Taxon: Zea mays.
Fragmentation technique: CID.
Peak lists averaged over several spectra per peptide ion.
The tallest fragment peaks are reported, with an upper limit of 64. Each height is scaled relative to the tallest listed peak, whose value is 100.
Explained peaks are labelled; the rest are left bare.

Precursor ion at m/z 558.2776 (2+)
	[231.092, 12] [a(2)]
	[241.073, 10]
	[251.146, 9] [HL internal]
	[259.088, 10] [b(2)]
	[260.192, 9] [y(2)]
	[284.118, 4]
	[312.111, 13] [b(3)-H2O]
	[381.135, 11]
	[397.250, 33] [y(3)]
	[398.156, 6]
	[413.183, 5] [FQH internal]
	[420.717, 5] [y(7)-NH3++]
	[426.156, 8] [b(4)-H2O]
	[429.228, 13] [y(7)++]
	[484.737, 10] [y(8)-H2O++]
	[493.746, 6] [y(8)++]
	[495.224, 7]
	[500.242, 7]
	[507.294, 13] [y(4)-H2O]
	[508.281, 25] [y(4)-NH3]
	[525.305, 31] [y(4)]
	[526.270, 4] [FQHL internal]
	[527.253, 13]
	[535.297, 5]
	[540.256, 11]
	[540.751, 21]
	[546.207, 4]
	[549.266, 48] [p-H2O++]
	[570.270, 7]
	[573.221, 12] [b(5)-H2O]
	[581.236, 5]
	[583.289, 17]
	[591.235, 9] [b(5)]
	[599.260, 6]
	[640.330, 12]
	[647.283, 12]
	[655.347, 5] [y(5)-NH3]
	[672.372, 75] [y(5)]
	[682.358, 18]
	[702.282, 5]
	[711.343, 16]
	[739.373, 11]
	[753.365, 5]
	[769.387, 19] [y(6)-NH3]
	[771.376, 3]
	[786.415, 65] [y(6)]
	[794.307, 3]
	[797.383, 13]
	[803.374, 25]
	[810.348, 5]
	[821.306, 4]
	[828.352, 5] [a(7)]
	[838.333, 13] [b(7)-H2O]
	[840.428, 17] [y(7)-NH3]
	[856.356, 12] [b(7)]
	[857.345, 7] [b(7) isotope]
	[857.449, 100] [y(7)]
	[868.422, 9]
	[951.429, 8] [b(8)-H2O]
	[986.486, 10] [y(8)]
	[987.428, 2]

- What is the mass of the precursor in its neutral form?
  1114.541 Da. Working: subtract the proton mass 1.00728 from the m/z, then multiply by 2.

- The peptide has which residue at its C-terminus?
  That is lysine (K).

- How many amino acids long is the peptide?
  It contains 9 residues.

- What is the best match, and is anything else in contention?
  EEANFQHLK (0.99)

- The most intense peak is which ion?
  m/z 857.449 is assigned as y(7), that is, the last 7 residues (ANFQHLK), charge 1+.

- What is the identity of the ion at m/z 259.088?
  m/z 259.088 is b(2): the first 2 residues (EE), charge 1+.

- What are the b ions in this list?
  b2, b5 and b7.